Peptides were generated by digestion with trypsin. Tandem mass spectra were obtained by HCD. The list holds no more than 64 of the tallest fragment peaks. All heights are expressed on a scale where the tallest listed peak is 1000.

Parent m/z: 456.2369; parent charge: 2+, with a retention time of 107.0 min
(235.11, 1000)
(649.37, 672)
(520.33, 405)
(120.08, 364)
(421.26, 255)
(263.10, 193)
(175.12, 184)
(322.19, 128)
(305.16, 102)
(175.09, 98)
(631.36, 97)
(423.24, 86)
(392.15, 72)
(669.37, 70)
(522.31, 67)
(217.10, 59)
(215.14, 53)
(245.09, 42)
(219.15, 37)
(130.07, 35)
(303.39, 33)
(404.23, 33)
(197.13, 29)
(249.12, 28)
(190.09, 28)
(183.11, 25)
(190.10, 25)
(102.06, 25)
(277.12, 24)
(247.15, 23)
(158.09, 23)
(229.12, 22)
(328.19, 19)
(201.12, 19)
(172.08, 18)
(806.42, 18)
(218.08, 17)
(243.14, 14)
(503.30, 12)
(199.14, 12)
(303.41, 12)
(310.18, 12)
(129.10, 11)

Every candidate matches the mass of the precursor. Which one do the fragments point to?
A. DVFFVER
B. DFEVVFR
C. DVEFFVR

B (DFEVVFR).

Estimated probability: 0.99
Fragment annotation: 235.11 a2; 649.37 y5; 520.33 y4; 120.08 imm. F; 421.26 y3; 263.10 b2; 175.12 y1; 322.19 y2; 305.16 y2-NH3; 631.36 y5-H2O; 392.15 b3; 245.09 b2-H2O; 219.15 int. VF-CO; 404.23 y3-NH3; 249.12 int. FE-CO; 102.06 imm. E; 277.12 int. FE; 247.15 int. VF; 158.09 y1-NH3; 229.12 int. EV; 328.19 int. EVV; 201.12 int. EV-CO; 503.30 y4-NH3; 199.14 int. VV; 310.18 int. EVV-H2O